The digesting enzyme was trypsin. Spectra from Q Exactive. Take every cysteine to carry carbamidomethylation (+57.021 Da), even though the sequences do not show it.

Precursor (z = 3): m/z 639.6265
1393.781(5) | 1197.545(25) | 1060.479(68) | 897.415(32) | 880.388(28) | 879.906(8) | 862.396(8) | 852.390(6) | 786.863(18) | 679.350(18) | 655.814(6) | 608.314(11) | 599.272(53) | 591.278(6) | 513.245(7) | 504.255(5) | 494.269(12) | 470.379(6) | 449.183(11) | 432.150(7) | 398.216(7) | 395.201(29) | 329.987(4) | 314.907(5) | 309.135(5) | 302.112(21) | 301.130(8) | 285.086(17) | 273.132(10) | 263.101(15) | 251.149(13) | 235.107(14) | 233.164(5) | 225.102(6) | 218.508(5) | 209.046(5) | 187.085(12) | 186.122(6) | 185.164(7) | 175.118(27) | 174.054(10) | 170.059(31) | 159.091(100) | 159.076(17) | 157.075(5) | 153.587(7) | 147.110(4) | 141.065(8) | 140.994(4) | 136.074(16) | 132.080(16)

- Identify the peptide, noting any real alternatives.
  GTWDFLHYW[+31.9898]ANVGYR [probable, 90%]

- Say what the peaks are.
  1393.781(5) unassigned | 1197.545(25) y(9) | 1060.479(68) y(8) | 897.415(32) y(7) | 880.388(28) y(7)-NH3 | 879.906(8) y(13)++ | 862.396(8) unassigned | 852.390(6) unassigned | 786.863(18) y(12)++ | 679.350(18) y(6) | 655.814(6) y(10)++ | 608.314(11) y(5) | 599.272(53) y(9)++ | 591.278(6) unassigned | 513.245(7) DFLH internal | 504.255(5) unassigned | 494.269(12) y(4) | 470.379(6) unassigned | 449.183(11) WDF internal | 432.150(7) unassigned | 398.216(7) FLH internal | 395.201(29) y(3) | 329.987(4) unassigned | 314.907(5) unassigned | 309.135(5) unassigned | 302.112(21) WD internal | 301.130(8) HY internal | 285.086(17) unassigned | 273.132(10) HY-CO internal | 263.101(15) DF internal | 251.149(13) LH internal | 235.107(14) DF-CO internal | 233.164(5) unassigned | 225.102(6) unassigned | 218.508(5) unassigned | 209.046(5) unassigned | 187.085(12) unassigned | 186.122(6) unassigned | 185.164(7) unassigned | 175.118(27) y(1) | 174.054(10) unassigned | 170.059(31) unassigned | 159.091(100) immonium W | 159.076(17) b(2) | 157.075(5) unassigned | 153.587(7) unassigned | 147.110(4) unassigned | 141.065(8) b(2)-H2O | 140.994(4) unassigned | 136.074(16) immonium Y | 132.080(16) unassigned

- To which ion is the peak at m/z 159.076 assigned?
  That peak, m/z 159.076, is b(2): the first 2 residues (GT), charge 1+.

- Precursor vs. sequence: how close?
  Compared with the calculated m/z (639.6287), the error amounts to -3.4 ppm.

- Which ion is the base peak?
  m/z: 159.091 | Ion: immonium W | Description: the immonium ion of tryptophan